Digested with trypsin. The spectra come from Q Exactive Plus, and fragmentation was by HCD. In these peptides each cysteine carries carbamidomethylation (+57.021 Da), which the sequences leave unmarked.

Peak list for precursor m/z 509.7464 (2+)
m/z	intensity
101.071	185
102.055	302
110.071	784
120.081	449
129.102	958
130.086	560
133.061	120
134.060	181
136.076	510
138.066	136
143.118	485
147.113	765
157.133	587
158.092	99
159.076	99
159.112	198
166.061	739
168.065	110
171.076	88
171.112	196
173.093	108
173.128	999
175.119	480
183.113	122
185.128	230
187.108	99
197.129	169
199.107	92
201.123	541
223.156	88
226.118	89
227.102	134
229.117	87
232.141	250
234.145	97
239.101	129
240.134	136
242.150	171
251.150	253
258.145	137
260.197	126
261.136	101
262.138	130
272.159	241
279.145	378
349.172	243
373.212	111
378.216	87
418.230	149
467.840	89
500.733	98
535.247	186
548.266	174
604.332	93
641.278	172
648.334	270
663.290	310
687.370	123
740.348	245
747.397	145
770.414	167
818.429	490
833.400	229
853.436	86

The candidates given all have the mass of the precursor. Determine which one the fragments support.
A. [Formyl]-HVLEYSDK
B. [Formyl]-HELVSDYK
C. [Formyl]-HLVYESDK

The answer is C. The counts of b and y ions that match are 7 for A, 3 for B and 9 for C.

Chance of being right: 0.90
Peak annotations:
129.102: y1-H2O
110.071: Imm-H
147.113: y1
166.061: b1
130.086: y1-NH3
136.076: Imm-Y
279.145: b2
102.055: Imm-E
251.150: a2
740.348: y6
349.172: y3
641.278: y5
138.066: a1
262.138: y2
261.136: b2-H2O
378.216: b3
853.436: y7